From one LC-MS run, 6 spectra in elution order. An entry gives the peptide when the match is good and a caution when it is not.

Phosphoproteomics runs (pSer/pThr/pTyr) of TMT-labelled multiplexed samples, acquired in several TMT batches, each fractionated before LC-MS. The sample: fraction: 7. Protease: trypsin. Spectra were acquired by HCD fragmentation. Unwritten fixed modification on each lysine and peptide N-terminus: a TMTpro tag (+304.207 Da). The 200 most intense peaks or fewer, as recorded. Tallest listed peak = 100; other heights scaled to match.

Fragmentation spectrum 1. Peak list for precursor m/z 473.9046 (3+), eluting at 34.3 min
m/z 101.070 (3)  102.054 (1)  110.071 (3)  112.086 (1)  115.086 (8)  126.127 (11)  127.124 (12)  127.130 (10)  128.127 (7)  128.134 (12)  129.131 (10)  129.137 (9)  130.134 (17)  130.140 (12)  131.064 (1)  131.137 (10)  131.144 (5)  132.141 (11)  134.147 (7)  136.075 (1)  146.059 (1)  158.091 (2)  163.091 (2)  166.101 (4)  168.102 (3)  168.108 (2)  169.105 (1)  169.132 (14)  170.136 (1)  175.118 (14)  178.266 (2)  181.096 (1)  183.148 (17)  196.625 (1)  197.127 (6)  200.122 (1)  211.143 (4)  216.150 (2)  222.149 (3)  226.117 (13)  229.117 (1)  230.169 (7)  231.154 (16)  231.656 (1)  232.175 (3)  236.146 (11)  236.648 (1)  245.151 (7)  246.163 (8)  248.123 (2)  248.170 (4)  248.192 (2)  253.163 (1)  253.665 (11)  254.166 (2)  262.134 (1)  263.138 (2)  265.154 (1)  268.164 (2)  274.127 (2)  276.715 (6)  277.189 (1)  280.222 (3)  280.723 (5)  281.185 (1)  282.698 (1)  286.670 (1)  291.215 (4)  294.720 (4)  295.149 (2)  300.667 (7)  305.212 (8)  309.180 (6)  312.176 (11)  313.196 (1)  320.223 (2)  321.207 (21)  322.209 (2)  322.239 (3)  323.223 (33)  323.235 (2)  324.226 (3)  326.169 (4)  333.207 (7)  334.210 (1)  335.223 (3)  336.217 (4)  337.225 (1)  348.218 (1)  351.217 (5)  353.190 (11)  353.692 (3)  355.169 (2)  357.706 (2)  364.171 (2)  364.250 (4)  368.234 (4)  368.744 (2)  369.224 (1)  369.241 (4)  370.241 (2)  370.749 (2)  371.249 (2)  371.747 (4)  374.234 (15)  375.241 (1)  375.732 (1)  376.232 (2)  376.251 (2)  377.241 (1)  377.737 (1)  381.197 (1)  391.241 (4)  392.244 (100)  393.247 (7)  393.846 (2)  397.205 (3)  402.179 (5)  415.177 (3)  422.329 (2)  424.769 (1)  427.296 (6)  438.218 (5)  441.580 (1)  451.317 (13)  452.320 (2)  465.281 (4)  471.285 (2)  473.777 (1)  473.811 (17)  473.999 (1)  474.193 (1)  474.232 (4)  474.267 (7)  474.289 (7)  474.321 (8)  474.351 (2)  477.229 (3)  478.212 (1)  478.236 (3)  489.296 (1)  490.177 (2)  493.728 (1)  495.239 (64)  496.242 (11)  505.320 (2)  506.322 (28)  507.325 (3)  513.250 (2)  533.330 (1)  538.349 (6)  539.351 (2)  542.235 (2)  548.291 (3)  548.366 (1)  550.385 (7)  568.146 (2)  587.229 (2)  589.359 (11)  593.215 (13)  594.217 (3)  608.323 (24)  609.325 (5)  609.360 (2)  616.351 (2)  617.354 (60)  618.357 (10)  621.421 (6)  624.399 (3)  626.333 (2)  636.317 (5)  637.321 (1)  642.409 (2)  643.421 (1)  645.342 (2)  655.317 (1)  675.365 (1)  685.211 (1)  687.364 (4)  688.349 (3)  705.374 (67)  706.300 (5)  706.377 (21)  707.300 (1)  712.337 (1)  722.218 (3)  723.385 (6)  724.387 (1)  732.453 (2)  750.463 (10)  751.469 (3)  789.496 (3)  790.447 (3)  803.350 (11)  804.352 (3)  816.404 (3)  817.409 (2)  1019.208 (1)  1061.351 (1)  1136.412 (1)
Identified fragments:
mz,ion
175.12,y1 +R
312.18,y2 +H
593.22,y5 +GGS[+79.9663]
706.30,y6 +L
803.35,y7 +P
402.18,y7^2
392.24,b1 +S
489.30,b2 +P
617.35,b3 +Q
158.09,y1-NH3
295.15,y2-NH3
381.20,y3-H3PO4
438.22,y4-H3PO4
495.24,y5-H3PO4
248.12,y5-H3PO4^2
608.32,y6-H3PO4
705.37,y7-H3PO4
353.19,y7-H3PO4^2
471.29,b2-H2O
364.25,a1
589.36,a3
183.15,int PL-CO
211.14,int PL
226.12,int PQ
268.16,int PLG
101.07,immonium Q
110.07,immonium H
112.09,immonium R-NH3
305.21,cleaved tag
126.13,tag reporter
127.12,tag reporter
127.13,tag reporter
128.13,tag reporter
128.13,tag reporter
129.13,tag reporter
129.14,tag reporter
130.13,tag reporter
130.14,tag reporter
131.14,tag reporter
131.14,tag reporter
132.14,tag reporter
134.15,tag reporter
353.69,y7-H3PO4^2 13C
393.25,b1 13C
496.24,y5-H3PO4 13C
594.22,y5 13C
609.33,y6-H3PO4 13C
618.36,b3 13C
706.38,y7-H3PO4 13C
707.30,y6 13C
804.35,y7 13C
Peptide candidates:
1) SPQPLGGS[+79.9663]HR | 0.98

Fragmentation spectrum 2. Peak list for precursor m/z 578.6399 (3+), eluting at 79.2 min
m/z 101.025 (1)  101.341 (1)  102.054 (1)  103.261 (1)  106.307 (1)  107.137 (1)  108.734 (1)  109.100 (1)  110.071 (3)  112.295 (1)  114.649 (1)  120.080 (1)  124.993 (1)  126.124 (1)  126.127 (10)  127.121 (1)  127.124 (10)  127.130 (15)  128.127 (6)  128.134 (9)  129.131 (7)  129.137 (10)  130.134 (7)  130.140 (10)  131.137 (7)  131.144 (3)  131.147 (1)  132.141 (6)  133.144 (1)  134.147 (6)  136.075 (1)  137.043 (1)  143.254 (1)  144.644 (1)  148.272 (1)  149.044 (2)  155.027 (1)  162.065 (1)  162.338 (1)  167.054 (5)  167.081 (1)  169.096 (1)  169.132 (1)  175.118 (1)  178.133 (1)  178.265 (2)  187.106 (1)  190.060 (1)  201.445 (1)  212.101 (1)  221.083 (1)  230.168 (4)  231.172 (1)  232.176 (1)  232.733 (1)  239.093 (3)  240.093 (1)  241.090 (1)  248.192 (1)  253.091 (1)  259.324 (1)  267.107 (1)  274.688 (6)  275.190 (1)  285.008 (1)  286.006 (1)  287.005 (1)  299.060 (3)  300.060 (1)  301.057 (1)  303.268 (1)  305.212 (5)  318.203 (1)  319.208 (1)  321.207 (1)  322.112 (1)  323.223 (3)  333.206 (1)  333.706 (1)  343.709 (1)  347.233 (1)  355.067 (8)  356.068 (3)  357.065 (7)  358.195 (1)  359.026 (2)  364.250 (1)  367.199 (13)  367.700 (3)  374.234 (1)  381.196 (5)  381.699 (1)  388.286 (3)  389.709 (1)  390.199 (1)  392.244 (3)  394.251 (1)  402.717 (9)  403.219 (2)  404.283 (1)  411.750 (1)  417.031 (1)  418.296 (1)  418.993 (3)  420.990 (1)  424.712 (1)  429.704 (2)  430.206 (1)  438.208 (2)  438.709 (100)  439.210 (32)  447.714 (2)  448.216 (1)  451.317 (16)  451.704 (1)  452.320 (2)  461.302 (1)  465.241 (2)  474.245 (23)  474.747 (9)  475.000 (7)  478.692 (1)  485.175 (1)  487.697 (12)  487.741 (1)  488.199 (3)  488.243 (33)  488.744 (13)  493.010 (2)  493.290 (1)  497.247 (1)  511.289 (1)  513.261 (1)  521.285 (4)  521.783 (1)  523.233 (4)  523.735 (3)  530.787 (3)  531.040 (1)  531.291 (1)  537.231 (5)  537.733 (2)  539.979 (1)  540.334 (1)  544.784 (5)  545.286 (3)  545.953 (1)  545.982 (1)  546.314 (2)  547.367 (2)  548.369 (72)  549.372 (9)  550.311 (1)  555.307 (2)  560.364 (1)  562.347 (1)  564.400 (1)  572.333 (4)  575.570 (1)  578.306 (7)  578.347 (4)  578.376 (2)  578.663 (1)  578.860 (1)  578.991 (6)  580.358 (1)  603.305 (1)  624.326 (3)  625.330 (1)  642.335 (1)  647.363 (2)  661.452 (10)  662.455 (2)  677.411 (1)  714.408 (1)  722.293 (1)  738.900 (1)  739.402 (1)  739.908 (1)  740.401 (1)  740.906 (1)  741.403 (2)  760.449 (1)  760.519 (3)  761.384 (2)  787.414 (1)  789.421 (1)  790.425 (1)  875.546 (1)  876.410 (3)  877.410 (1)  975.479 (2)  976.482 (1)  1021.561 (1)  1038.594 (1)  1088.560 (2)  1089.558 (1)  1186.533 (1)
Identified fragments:
mz,ion
451.32,y1 +K
548.37,y2 +P
274.69,y2^2
661.45,y3 +L
760.52,y4 +V
875.55,y5 +D
392.24,b1 +S
555.31,b2 +Y
487.70,b5^2 +S[+79.9663]HD
537.23,b6^2 +V
1186.53,b7 +L
624.33,b3-H3PO4
761.38,b4-H3PO4
381.20,b4-H3PO4^2
876.41,b5-H3PO4
438.71,b5-H3PO4^2
478.69,b5-H2O^2
975.48,b6-H3PO4
488.24,b6-H3PO4^2
1088.56,b7-H3PO4
544.78,b7-H3PO4^2
364.25,a1
545.98,precursor-H3PO4^3
253.09,int HD
465.24,int HDVL
110.07,immonium H
136.08,immonium Y
305.21,cleaved tag
126.12,tag reporter
126.13,tag reporter
127.12,tag reporter
127.12,tag reporter
127.13,tag reporter
128.13,tag reporter
128.13,tag reporter
129.13,tag reporter
129.14,tag reporter
130.13,tag reporter
130.14,tag reporter
131.14,tag reporter
131.14,tag reporter
131.15,tag reporter
132.14,tag reporter
133.14,tag reporter
134.15,tag reporter
275.19,y2^2 13C
381.70,b4-H3PO4^2 13C
439.21,b5-H3PO4^2 13C
452.32,y1 13C
488.20,b5^2 13C
488.74,b6-H3PO4^2 13C
537.73,b6^2 13C
545.29,b7-H3PO4^2 13C
546.31,precursor-H3PO4^3 13C
549.37,y2 13C
625.33,b3-H3PO4 13C
662.46,y3 13C
877.41,b5-H3PO4 13C
976.48,b6-H3PO4 13C
1089.56,b7-H3PO4 13C
Peptide candidates:
1) SYS[+79.9663]HDVLPK | 0.99

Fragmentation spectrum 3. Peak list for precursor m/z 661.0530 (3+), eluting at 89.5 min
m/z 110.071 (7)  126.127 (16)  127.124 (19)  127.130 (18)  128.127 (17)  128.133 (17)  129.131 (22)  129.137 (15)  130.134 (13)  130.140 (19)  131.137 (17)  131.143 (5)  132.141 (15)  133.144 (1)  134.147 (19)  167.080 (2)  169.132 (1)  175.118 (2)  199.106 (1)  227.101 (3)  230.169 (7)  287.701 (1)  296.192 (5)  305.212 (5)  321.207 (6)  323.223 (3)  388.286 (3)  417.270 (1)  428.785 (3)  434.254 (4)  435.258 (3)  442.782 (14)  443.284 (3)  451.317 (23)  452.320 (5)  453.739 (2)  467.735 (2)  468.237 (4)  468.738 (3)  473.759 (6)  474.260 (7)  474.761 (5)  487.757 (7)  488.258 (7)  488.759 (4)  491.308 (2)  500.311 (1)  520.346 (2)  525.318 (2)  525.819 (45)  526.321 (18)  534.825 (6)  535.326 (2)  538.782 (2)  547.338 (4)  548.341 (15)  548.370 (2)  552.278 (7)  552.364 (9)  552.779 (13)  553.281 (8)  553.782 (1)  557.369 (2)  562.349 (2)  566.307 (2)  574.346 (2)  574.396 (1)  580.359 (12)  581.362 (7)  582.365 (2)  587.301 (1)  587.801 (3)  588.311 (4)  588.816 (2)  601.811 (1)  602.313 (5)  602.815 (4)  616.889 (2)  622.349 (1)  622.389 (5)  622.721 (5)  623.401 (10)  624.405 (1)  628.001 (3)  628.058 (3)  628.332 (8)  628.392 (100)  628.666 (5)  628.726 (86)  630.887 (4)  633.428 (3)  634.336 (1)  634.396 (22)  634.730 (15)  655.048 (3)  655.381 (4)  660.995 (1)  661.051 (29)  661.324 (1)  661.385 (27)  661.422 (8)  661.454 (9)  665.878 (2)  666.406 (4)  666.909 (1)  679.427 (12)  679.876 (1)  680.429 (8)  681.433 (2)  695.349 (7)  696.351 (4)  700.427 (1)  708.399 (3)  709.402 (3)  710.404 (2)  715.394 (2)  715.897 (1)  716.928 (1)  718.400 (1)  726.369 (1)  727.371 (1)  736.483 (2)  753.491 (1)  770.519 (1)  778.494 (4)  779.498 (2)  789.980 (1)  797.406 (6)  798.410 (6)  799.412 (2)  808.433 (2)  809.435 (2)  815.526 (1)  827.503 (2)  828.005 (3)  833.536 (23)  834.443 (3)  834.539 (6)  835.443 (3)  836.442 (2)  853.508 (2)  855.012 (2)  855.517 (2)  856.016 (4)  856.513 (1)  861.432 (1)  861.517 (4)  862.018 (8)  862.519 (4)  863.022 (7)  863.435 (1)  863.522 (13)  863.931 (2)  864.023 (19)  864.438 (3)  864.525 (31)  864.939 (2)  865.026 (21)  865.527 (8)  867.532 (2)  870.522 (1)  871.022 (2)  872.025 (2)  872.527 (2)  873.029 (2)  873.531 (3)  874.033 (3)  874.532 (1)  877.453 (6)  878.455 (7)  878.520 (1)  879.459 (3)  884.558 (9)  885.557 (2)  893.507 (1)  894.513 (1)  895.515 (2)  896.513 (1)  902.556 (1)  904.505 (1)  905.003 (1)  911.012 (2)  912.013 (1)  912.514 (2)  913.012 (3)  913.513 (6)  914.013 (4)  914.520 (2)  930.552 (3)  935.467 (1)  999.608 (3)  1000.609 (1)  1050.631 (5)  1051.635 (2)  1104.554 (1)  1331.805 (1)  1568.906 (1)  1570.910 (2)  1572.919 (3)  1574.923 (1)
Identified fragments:
mz,ion
451.32,y1 +K
552.36,y2 +T
623.40,y3 +A
736.48,y4 +L
833.54,y5 +P
417.27,y5^2
574.40,b2 +LR
287.70,b2^2
770.52,b4 +PV
884.56,b5 +N
442.78,b5^2
491.31,b6^2 +P
679.88,b9^2 +S[+79.9663]PL
715.39,b10^2 +A
815.53,y5-H2O
902.56,y6-H3PO4
999.61,y7-H3PO4
500.31,y7-H3PO4^2
557.37,b2-NH3
753.49,b4-NH3
867.53,b5-NH3
1050.63,b7-H3PO4
525.82,b7-H3PO4^2
574.35,b8-H3PO4^2
630.89,b9-H3PO4^2
1331.81,b10-H3PO4
666.41,b10-H3PO4^2
716.93,b11-H3PO4^2
628.39,precursor-H3PO4^3
655.05,precursor-H2O^3
661.05,precursor^3
305.21,cleaved tag
126.13,tag reporter
127.12,tag reporter
127.13,tag reporter
128.13,tag reporter
128.13,tag reporter
129.13,tag reporter
129.14,tag reporter
130.13,tag reporter
130.14,tag reporter
131.14,tag reporter
131.14,tag reporter
132.14,tag reporter
133.14,tag reporter
134.15,tag reporter
443.28,b5^2 13C
452.32,y1 13C
526.32,b7-H3PO4^2 13C
624.41,y3 13C
628.73,precursor-H3PO4^3 13C
655.38,precursor-H2O^3 13C
661.39,precursor^3 13C
666.91,b10-H3PO4^2 13C
715.90,b10^2 13C
834.54,y5 13C
885.56,b5 13C
1000.61,y7-H3PO4 13C
1051.64,b7-H3PO4 13C
Peptide candidates:
1) LRPVNPS[+79.9663]PLATK | 0.99

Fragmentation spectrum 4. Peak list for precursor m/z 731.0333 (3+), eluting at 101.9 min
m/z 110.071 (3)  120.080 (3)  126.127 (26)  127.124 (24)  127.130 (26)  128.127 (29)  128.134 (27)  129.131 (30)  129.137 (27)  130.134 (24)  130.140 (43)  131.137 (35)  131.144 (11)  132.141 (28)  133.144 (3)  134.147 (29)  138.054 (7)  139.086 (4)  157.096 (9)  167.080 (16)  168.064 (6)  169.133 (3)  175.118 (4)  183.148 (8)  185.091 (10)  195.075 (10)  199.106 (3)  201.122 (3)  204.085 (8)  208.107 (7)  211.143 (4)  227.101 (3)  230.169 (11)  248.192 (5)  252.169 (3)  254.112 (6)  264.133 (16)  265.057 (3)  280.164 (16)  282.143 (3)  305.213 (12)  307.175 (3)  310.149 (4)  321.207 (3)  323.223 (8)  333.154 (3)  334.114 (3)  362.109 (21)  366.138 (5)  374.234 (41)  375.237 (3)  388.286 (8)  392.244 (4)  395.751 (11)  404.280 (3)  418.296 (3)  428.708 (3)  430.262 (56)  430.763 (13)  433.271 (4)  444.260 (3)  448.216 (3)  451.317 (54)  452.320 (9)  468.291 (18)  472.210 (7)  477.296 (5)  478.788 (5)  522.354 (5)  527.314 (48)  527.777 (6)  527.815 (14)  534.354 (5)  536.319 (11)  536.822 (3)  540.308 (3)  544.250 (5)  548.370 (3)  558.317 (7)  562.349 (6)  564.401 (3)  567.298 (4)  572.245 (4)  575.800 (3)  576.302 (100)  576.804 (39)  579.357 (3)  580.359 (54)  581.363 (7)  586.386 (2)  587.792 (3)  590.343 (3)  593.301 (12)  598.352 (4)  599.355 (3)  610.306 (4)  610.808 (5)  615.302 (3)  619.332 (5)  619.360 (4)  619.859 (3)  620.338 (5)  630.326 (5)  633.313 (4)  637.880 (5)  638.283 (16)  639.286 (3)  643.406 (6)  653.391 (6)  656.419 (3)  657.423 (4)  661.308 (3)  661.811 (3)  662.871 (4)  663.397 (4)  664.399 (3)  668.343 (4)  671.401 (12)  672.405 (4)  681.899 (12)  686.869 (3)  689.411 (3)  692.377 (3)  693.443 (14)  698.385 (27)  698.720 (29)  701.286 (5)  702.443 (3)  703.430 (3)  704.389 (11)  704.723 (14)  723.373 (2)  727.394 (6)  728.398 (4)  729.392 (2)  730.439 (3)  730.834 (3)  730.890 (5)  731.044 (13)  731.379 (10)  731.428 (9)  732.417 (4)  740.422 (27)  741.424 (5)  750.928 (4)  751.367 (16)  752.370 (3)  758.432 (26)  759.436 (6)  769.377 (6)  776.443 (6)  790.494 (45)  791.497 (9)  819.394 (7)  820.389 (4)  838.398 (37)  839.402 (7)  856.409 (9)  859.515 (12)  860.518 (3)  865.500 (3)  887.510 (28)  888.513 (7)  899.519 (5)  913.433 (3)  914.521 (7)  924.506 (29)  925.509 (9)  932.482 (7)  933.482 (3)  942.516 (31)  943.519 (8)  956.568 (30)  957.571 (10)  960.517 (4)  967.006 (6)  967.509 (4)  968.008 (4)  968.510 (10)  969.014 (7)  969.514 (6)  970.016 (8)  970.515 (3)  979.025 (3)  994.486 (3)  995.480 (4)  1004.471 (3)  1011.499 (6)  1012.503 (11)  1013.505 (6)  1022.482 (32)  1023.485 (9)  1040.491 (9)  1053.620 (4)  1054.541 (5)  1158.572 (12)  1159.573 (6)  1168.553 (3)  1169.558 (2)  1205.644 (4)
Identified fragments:
mz,ion
451.32,y1 +K
580.36,y2 +E
693.44,y3 +I
790.49,y4 +P
395.75,y4^2
1054.54,y6 +PS[+79.9663]
527.78,y6^2
576.30,y7^2 +P
668.34,y9^2 +PS
472.21,b1 +S[+79.9663]
769.38,b4 +PSL
856.41,b5 +S
1040.49,b7 +PS
562.35,y2-H2O
859.52,y5-H3PO4
430.26,y5-H3PO4^2
956.57,y6-H3PO4
478.79,y6-H3PO4^2
1053.62,y7-H3PO4
527.31,y7-H3PO4^2
567.30,y7-H2O^2
610.81,y8-H2O^2
619.36,y9-H3PO4^2
662.87,y10-H3PO4^2
558.32,b3-H3PO4
638.28,b3-H2O
671.40,b4-H3PO4
751.37,b4-H2O
758.43,b5-H3PO4
838.40,b5-H2O
942.52,b7-H3PO4
1022.48,b7-H2O
1012.50,a7
157.10,int PS-CO
167.08,int PS-H2O
183.15,int PI-CO
185.09,int PS
201.12,int SL
211.14,int PI
264.13,int PSP-H2O
265.06,int PS[+79.9663]
282.14,int PSP
362.11,int PPS[+79.9663]
572.25,int PPS[+79.9663]PI
701.29,int PPS[+79.9663]PIE
305.21,cleaved tag
126.13,tag reporter
127.12,tag reporter
127.13,tag reporter
128.13,tag reporter
128.13,tag reporter
129.13,tag reporter
129.14,tag reporter
130.13,tag reporter
130.14,tag reporter
131.14,tag reporter
131.14,tag reporter
132.14,tag reporter
133.14,tag reporter
134.15,tag reporter
430.76,y5-H3PO4^2 13C
452.32,y1 13C
527.82,y7-H3PO4^2 13C
576.80,y7^2 13C
581.36,y2 13C
619.86,y9-H3PO4^2 13C
639.29,b3-H2O 13C
672.41,b4-H3PO4 13C
752.37,b4-H2O 13C
759.44,b5-H3PO4 13C
791.50,y4 13C
839.40,b5-H2O 13C
860.52,y5-H3PO4 13C
943.52,b7-H3PO4 13C
957.57,y6-H3PO4 13C
1013.51,a7 13C
1023.49,b7-H2O 13C
Peptide candidates:
1) S[+79.9663]PSLSPSPPS[+79.9663]PIEK | 0.70
2) S[+79.9663]PSLSPSPPS[+79.9663]PLEK | 0.30

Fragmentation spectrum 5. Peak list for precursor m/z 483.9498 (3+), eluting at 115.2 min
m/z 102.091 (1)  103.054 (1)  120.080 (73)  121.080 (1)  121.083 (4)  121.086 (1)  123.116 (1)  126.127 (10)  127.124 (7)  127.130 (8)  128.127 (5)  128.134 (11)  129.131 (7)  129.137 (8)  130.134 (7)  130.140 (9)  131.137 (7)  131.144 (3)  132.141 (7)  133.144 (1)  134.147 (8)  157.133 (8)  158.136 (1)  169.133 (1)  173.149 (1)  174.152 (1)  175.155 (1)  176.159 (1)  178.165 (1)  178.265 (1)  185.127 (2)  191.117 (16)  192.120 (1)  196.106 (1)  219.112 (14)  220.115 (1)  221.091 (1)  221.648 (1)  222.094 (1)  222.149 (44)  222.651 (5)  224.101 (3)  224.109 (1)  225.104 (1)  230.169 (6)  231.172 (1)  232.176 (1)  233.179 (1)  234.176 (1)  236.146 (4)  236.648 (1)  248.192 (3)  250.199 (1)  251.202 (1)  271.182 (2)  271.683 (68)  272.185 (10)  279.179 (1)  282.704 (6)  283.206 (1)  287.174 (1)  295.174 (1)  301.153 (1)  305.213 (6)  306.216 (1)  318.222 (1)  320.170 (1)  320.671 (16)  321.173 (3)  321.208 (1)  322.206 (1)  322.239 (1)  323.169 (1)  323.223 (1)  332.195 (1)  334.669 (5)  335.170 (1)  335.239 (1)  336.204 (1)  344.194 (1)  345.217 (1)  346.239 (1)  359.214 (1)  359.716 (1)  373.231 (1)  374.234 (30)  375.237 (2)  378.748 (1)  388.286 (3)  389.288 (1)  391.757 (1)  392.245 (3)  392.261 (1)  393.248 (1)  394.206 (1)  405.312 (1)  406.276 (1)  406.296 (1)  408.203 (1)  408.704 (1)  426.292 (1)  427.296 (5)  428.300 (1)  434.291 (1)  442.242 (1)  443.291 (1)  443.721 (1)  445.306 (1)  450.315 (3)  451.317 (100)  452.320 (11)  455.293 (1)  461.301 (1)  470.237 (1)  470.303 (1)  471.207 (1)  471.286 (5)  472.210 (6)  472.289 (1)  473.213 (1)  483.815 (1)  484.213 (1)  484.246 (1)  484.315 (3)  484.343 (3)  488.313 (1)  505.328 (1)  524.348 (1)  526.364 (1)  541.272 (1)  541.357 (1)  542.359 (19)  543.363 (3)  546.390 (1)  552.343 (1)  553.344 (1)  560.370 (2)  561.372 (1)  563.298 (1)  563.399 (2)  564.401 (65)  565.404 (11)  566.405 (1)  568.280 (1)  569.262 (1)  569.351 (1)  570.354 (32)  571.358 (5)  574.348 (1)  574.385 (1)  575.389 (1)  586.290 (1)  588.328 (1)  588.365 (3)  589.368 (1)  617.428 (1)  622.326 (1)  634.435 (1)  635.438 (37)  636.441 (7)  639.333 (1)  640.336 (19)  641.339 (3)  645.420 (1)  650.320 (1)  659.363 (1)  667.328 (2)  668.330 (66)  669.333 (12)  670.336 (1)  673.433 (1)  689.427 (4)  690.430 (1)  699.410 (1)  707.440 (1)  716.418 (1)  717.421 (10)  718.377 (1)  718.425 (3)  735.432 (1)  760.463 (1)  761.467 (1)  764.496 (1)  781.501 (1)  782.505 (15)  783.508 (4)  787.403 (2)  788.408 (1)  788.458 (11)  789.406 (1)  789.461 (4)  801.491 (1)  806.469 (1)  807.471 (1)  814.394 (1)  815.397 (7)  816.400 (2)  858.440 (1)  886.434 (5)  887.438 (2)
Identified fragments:
mz,ion
451.32,y1 +K
564.40,y2 +L
282.70,y2^2
635.44,y3 +A
318.22,y3^2
782.51,y4 +F
391.76,y4^2
472.21,b1 +S[+79.9663]
569.26,b2 +P
668.33,b3 +V
815.40,b4 +F
886.43,b5 +A
434.29,y1-NH3
546.39,y2-H2O
617.43,y3-H2O
764.50,y4-H2O
471.29,b2-H3PO4
570.35,b3-H3PO4
650.32,b3-H2O
717.42,b4-H3PO4
788.46,b5-H3PO4
541.27,a2
640.34,a3
787.40,a4
858.44,a5
157.13,int AL-CO
185.13,int AL
191.12,int FA-CO
219.11,int FA
332.20,int FAL
344.19,int PVF
120.08,immonium F
305.21,cleaved tag
126.13,tag reporter
127.12,tag reporter
127.13,tag reporter
128.13,tag reporter
128.13,tag reporter
129.13,tag reporter
129.14,tag reporter
130.13,tag reporter
130.14,tag reporter
131.14,tag reporter
131.14,tag reporter
132.14,tag reporter
133.14,tag reporter
134.15,tag reporter
121.08,immonium F 13C
158.14,int AL-CO 13C
192.12,int FA-CO 13C
220.12,int FA 13C
283.21,y2^2 13C
306.22,cleaved tag 13C
392.26,y4^2 13C
452.32,y1 13C
472.29,b2-H3PO4 13C
473.21,b1 13C
565.40,y2 13C
566.41,y2 13C2
571.36,b3-H3PO4 13C
636.44,y3 13C
641.34,a3 13C
669.33,b3 13C
670.34,b3 13C2
718.43,b4-H3PO4 13C
783.51,y4 13C
788.41,a4 13C
789.41,a4 13C2
789.46,b5-H3PO4 13C
816.40,b4 13C
887.44,b5 13C
Peptide candidates:
1) S[+79.9663]PVFALK | 0.99

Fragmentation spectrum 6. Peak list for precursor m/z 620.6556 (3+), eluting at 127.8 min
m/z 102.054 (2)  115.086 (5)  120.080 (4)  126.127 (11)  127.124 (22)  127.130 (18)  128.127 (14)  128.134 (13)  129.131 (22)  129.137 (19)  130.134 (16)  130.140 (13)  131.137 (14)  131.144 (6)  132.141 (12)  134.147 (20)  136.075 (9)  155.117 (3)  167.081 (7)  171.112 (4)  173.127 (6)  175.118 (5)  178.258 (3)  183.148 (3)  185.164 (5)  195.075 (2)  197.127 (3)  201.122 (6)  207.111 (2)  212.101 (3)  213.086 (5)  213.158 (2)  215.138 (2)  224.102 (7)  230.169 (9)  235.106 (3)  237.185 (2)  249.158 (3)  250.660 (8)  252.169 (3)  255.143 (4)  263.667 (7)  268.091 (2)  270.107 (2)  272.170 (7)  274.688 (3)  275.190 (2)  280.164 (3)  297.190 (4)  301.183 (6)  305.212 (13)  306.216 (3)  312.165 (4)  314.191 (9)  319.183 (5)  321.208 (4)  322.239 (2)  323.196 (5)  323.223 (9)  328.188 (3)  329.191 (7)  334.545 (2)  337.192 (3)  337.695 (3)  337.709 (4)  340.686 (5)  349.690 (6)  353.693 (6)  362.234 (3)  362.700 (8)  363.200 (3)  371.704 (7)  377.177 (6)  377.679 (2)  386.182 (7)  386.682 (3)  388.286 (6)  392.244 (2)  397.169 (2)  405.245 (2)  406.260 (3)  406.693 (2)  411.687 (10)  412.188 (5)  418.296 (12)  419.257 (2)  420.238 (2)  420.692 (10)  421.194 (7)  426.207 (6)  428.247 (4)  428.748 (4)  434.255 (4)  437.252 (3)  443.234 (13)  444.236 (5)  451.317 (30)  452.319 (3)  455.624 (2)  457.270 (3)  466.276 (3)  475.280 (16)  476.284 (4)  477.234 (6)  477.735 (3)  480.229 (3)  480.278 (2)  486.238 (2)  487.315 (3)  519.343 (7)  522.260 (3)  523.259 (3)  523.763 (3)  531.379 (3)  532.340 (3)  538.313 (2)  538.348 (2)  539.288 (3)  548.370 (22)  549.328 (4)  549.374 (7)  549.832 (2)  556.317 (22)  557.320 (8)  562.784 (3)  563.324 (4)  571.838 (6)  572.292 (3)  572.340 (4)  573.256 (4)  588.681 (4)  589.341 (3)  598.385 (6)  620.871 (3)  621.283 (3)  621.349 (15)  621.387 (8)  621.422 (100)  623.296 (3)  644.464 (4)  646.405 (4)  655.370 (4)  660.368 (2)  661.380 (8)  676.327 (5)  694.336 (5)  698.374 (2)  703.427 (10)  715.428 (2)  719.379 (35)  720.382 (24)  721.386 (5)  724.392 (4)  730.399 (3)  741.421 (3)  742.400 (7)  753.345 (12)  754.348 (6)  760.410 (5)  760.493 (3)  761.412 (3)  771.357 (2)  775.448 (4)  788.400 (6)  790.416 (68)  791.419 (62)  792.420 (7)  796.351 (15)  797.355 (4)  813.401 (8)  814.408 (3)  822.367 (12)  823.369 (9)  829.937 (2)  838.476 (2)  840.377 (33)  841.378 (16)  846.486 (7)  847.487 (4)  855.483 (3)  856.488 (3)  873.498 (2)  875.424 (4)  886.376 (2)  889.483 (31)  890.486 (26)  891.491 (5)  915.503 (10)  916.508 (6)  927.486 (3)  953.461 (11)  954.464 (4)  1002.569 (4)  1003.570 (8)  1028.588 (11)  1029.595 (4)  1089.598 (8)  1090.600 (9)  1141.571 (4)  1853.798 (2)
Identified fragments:
mz,ion
175.12,y1 +R
272.17,y2 +P
329.19,y3 +G
443.23,y4 +N
556.32,y5 +I
719.38,y6 +Y
790.42,y7 +A
889.48,y8 +V
1002.57,y9 +L
1089.60,y10 +S
406.26,b1 +T
573.26,b2 +S[+79.9663]
771.36,b4 +PT
1141.57,b8
255.14,y2-NH3
312.17,y3-NH3
426.21,y4-NH3
539.29,y5-NH3
475.28,b2-H3PO4
753.35,b4-H2O
760.41,b5-H3PO4
840.38,b5-H2O
873.50,b6-H3PO4
953.46,b6-H2O
136.08,immonium Y
305.21,cleaved tag
126.13,tag reporter
127.12,tag reporter
127.13,tag reporter
128.13,tag reporter
128.13,tag reporter
129.13,tag reporter
129.14,tag reporter
130.13,tag reporter
130.14,tag reporter
131.14,tag reporter
131.14,tag reporter
132.14,tag reporter
134.15,tag reporter
306.22,cleaved tag 13C
444.24,y4 13C
476.28,b2-H3PO4 13C
557.32,y5 13C
720.38,y6 13C
721.39,y6 13C2
754.35,b4-H2O 13C
761.41,b5-H3PO4 13C
791.42,y7 13C
792.42,y7 13C2
841.38,b5-H2O 13C
890.49,y8 13C
891.49,y8 13C2
954.46,b6-H2O 13C
1090.60,y10 13C
Peptide candidates:
1) TS[+79.9663]PTSLVAYINGPR | 0.85
2) T[+79.9663]SPTSLVAYINGPR | 0.10